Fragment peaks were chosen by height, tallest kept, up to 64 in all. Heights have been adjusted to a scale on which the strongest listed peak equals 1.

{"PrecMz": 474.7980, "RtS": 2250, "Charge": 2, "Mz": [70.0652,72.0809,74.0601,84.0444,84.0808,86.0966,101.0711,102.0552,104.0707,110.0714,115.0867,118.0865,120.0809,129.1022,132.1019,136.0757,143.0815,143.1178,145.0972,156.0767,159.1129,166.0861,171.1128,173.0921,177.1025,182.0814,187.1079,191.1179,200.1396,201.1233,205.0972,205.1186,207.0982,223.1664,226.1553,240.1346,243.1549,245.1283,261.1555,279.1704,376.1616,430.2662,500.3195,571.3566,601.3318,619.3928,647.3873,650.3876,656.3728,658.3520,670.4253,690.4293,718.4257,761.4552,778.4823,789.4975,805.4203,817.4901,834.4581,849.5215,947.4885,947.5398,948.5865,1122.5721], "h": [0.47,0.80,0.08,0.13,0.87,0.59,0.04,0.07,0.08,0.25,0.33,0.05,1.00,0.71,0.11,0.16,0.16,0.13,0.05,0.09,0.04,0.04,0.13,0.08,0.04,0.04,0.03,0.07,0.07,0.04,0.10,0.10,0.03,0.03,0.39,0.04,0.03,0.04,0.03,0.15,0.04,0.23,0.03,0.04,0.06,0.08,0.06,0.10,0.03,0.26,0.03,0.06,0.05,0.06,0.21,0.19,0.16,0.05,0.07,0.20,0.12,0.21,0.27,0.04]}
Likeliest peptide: VAKGKSVFL
Reliability: secure
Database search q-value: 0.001
Residues whose order the peaks leave open: G4-S6
Assigned peaks: 132.1019 (y1 +L) | 279.1704 (y2 +F) | 650.3876 (y6) | 778.4823 (y7 +K) | 849.5215 (y8 +A) | 171.1128 (b2 +VA) | 571.3566 (b6) | 670.4253 (b7 +V) | 817.4901 (b8 +F) | 761.4552 (y7-NH3) | 143.1178 (a2) | 789.4975 (a8) | 948.5865 (precursor) | 72.0809 (imm(V)) | 84.0808 (imm(K-NH3)) | 86.0966 (imm(L/I)) | 120.0809 (imm(F))
Looks chimeric with: AAFGGNPKSV, 2+, precursor 474.25. Ions: 118.0865 (y1) | 143.0815 (b2) | 205.1186 (y2) | 430.2662 (y4) | 601.3318 (y6) | 658.3520 (y7) | 805.4203 (y8)

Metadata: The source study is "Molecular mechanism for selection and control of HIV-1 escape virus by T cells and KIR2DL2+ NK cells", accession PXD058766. Species listed for the study: Homo sapiens and Human immunodeficiency virus 1. The sample: strain: CD4.221-C*12:02; material: B lymphoblastoid cells; treatment: HIV-1 NL4-3 PolV472A infection; genotype: virus Pol V472A mutant; time: 3 days post infection; extract: HLA class I peptides (W6/32 immunoprecipitation); fraction: even fraction pool. Proteolytic digestion was not part of the sample preparation. Acquisition was done on Q Exactive HF.